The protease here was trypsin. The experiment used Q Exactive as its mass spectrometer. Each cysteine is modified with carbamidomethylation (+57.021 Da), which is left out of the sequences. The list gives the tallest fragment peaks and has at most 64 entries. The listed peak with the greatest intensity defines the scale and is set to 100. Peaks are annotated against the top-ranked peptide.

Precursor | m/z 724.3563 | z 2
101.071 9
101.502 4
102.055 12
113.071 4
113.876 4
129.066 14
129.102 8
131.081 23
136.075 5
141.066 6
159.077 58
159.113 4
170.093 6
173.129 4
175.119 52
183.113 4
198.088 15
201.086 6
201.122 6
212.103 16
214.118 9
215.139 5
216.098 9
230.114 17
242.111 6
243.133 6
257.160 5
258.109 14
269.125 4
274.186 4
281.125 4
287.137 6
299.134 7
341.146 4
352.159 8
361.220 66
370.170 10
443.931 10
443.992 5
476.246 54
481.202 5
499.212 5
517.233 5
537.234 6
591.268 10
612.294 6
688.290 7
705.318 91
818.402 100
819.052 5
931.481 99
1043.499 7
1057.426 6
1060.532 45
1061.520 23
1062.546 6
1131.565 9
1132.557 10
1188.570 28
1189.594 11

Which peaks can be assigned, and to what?
101.07 internal GA-CO; 102.06 E immonium; 129.07 internal GA; 131.08 a2; 141.07 b2-H2O; 159.08 b2; 175.12 y1; 198.09 internal GTG-H2O; 201.09 internal AE; 212.10 internal TGA-H2O; 215.14 internal EL-CO; 216.10 internal GTG; 230.11 internal TGA; 242.11 b3-H2O; 243.13 internal EL; 257.16 y2-NH3; 258.11 internal GAE; 274.19 y2; 287.14 internal GTGA; 299.13 b4-H2O; 361.22 y3; 370.17 b5-H2O; 476.25 y4; 499.21 b6-H2O; 591.27 y5; 612.29 b7-H2O; 688.29 y6-NH3; 705.32 y6; 818.40 y7; 931.48 y8; 1043.50 y9-NH3; 1060.53 y9; 1131.57 y10

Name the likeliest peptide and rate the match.
  TGTGAELLNDDSVR (0.99)

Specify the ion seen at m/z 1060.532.
The peak at m/z 1060.532 is assigned to y9, which represents the last 9 residues (ELLNDDSVR), charge 1+.

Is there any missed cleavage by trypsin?
It has none.

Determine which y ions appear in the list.
y1, y2, y3, y4, y5, y6, y7, y8, y9 and y10.

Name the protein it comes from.
Leucine/isoleucine/valine transporter subunit ATP-binding component of ABC superfamily (livF, A0A0B7H0X0, Treponema phagedenis), residues 215 to 228; number of other genes with the same peptide: 1.